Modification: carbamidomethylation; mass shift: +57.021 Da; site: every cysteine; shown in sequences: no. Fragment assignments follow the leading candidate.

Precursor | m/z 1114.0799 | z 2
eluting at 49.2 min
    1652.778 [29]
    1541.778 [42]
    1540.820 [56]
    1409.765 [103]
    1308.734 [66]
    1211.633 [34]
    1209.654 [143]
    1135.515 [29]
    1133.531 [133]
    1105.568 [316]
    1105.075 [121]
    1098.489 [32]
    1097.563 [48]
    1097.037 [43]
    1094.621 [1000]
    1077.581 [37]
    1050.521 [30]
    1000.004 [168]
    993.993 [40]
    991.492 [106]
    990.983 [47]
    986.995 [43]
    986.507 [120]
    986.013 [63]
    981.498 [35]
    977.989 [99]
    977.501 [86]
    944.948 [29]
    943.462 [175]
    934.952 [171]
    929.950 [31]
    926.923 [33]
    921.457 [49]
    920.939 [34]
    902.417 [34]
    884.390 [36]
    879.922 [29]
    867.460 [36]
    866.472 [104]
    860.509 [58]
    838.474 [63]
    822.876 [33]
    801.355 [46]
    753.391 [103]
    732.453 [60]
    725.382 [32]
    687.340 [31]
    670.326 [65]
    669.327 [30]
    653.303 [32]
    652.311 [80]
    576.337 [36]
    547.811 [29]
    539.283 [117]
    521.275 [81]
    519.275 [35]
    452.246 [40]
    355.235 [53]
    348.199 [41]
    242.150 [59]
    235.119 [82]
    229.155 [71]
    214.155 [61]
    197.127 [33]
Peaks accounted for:
m/z 229.16: y2
m/z 732.45: y6
m/z 860.51: y7
m/z 1094.62: y9
m/z 547.81: y9 2+
m/z 1209.65: y10
m/z 1409.77: y12
m/z 1540.82: y13
m/z 242.15: b2
m/z 355.24: b3
m/z 1133.53: b10
m/z 943.46: b16 2+
m/z 1000.00: b17 2+
m/z 452.25: b4-NH3
m/z 539.28: b5-NH3
m/z 670.33: b6-NH3
m/z 801.36: b7-NH3
m/z 902.42: b8-NH3
m/z 934.95: b16-NH3 2+
m/z 991.49: b17-NH3 2+
m/z 214.16: a2
m/z 1105.08: parent-H2O 2+
m/z 1105.57: parent-NH3 2+
m/z 235.12: internal PH
m/z 519.28: internal PHQR
m/z 753.39: internal PHQRPH
Match: QLLNSMMTVDPHQRPHIPL (0.99)
Elemental formula: C97H159N29O27S2
Precursor error: +2.3 ppm
Intensity explained: 65%
Bonds covered: 10 of 18
Measured neutral mass: 2226.145 Da
Residues the ladder does not order: Q1-L2, N4-M6, T8-V9, P11-H12, R14-H16, P18-L19

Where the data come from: The sample was sourced from Homo sapiens. Spectra were acquired by HCD fragmentation.